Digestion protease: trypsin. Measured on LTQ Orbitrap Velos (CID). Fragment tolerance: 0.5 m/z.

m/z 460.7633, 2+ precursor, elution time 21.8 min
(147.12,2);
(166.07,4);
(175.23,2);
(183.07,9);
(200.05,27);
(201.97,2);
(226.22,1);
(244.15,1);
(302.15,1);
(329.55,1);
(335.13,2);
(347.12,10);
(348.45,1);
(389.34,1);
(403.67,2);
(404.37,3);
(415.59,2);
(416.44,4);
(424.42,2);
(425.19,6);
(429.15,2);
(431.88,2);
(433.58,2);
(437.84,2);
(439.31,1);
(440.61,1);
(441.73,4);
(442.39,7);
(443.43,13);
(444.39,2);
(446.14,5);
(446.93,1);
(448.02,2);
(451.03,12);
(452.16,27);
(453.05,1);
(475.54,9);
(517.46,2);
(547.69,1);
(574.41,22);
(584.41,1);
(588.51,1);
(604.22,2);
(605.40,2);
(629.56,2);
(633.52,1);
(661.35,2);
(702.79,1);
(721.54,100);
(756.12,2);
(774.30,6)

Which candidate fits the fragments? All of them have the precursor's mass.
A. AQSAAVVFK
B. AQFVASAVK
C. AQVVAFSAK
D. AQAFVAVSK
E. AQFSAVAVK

(B)

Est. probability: 0.99
What each peak is: 721.54 is y7, 200.05 is b2, 574.41 is y6, 347.12 is b3, 183.07 is b2-NH3, 475.54 is y5, 774.30 is b8, 425.19 is y8++, 446.14 is b4, 404.37 is y4, 147.12 is y1